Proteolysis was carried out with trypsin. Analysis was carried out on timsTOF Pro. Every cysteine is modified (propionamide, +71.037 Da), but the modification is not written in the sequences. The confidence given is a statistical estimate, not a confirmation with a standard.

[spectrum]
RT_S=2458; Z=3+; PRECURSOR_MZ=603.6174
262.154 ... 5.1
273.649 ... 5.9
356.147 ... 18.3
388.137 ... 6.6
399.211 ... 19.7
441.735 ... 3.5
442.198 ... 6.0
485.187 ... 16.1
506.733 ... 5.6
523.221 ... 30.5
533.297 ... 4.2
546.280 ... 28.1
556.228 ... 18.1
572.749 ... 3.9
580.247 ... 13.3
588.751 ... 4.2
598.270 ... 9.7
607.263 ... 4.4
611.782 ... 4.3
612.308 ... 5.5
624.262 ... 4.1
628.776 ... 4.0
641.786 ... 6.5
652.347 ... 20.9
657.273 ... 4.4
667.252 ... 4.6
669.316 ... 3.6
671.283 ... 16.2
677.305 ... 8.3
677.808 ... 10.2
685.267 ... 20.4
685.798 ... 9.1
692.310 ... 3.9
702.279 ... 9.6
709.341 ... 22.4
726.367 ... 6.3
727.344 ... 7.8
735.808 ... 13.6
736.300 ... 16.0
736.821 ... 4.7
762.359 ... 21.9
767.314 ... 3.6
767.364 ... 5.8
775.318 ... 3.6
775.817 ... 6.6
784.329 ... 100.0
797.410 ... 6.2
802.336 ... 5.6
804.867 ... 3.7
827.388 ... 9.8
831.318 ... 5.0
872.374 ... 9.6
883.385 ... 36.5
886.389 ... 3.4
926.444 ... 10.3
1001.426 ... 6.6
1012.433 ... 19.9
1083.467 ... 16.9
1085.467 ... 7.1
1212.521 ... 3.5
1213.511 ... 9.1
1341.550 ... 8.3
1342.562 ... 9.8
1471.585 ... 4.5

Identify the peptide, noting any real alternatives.
KLPEEEAECYFHSR
Confidence: 0.99

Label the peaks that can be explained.
| m/z | ion |
|---|---|
| 262.154 | y2 |
| 399.211 | y3 |
| 546.280 | y4 |
| 709.341 | y5 |
| 883.385 | y6 |
| 442.198 | y6^2+ |
| 1012.433 | y7 |
| 1083.467 | y8 |
| 1212.521 | y9 |
| 1341.550 | y10 |
| 671.283 | y10^2+ |
| 735.808 | y11^2+ |
| 784.329 | y12^2+ |
| 523.221 | y12^3+ |
| 726.367 | b6 |
| 797.410 | b7 |
| 926.444 | b8 |
| 692.310 | y5-NH3 |
| 775.318 | y12-H2O^2+ |
| 775.817 | y12-NH3^2+ |
| 356.147 | internal PEE |
| 388.137 | internal EEE |
| 485.187 | internal CYF |
| 556.228 | internal PEEEA |
| 685.267 | internal PEEEAE |
| 1342.562 | y10 13C |